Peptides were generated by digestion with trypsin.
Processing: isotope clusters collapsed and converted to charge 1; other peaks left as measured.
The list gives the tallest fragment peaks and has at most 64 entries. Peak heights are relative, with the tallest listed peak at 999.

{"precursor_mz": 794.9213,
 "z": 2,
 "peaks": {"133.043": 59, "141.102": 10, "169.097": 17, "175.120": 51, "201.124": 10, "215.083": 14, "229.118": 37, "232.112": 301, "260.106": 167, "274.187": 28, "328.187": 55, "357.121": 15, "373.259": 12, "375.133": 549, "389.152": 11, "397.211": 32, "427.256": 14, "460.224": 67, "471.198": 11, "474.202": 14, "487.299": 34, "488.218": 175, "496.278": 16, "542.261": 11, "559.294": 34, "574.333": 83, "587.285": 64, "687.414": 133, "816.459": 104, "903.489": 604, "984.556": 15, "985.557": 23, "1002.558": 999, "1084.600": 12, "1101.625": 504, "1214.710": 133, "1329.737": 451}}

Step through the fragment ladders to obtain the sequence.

Taking the precursor at m/z 794.9213 with its charge of 2+, we get a neutral mass of 1587.828 Da.

y ladder, starting at 19.018 for water plus a proton, read from the C-terminus:
y1 175.120: +156.102 = R
y2 274.187: +99.067 = V
y3 373.259: +99.072 = V
y4 487.299: +114.040 = N
y5 574.333: +87.034 = S
y6 687.414: +113.081 = L/I
y7 816.459: +129.045 = E
y8 903.489: +87.030 = S
y9 1002.558: +99.069 = V
y10 1101.625: +99.067 = V
y11 1214.710: +113.085 = L/I
y12 1329.737: +115.027 = D
Step from the final y ion to the whole peptide (MH+): 259.10 = a gap that could be C(+57.02) + V, or M + Q

The b series is read from the N-terminus and starts from a proton (1.007):
b2 260.106: +259.099 = a gap that could be C(+57.02) + V, or M + Q
b3 375.133: +115.027 = D
b4 488.218: +113.085 = L/I
b5 587.285: +99.067 = V

Sequence with mass gaps: <gap 259.099>DLVVSELSNVVR. Read L as L or I.

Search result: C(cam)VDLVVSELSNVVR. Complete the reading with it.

The gap of 259.099 is C(cam)V, calculated 259.099.
Calculated mass 1587.829 Da; observed 1587.828 Da.

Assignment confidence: near certain
Explained peaks: {"a1": 133.043, "y1": 175.120, "internal LS": 201.124, "internal DL": 229.118, "a2": 232.112, "b2": 260.106, "y2": 274.187, "internal VDL": 328.187, "b3-H2O": 357.121, "y3": 373.259, "b3": 375.133, "internal VDLV": 427.256, "a4": 460.224, "y4": 487.299, "b4": 488.218, "a5": 559.294, "y5": 574.333, "b5": 587.285, "y6": 687.414, "y7": 816.459, "y8": 903.489, "y9-H2O": 984.556, "y9": 1002.558, "y10-NH3": 1084.600, "y10": 1101.625, "y11": 1214.710, "y12": 1329.737}